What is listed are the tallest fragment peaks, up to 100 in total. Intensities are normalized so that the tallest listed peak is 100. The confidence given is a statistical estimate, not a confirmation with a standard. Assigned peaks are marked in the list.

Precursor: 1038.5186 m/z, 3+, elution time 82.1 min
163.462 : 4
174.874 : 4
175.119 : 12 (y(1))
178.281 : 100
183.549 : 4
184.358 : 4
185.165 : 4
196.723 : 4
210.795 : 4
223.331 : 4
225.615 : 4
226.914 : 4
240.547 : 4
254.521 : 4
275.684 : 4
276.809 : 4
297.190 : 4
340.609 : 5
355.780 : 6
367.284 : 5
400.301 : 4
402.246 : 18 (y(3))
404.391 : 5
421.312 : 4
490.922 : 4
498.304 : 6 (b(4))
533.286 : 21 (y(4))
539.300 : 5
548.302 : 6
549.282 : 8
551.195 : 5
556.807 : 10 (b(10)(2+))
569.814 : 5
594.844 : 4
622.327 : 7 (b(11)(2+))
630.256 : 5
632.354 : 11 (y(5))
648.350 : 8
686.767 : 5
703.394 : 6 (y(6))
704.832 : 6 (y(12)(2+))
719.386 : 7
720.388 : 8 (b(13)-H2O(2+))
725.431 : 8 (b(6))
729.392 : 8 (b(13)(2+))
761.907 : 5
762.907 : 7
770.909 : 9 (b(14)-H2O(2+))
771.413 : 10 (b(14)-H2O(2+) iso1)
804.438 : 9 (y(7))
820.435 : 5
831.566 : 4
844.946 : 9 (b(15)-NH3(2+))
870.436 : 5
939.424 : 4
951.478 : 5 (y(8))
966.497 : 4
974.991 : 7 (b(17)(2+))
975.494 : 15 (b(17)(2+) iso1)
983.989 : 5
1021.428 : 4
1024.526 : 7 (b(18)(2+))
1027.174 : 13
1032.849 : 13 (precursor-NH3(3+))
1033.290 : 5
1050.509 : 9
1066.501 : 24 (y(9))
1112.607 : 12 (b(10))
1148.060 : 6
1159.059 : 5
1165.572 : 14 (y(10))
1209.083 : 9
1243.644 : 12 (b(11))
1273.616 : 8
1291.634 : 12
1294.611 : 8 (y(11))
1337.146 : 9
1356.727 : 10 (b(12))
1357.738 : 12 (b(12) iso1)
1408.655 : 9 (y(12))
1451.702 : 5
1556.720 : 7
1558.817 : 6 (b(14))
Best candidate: RLVEVQQTSAMLTTFNEVDM[Oxidation]TAVMNLR
Estimated probability: 65%
Could also be: RLVEVQQTSAMLTTFNEVDMTAVM[Oxidation]NLR (35%)
Protein: Dihydrolipoyllysine-residue succinyltransferase component of 2-oxoglutarate dehydrogenase complex (odhB, P16263); Species: Bacillus subtilis; Observed mass: 3112.534 Da

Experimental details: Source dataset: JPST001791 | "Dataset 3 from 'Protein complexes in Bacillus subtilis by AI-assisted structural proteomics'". The sample under study is from Bacillus subtilis subsp. subtilis str. 168. Conditions of this sample: strain: 168; material: cells, soluble proteome; treatment: in-cell crosslinking with DSSO; extract: crosslinked peptides enriched by cation exchange and size exclusion chromatography. The proteins had been digested by trypsin. The instrument in this experiment was Orbitrap Fusion Lumos.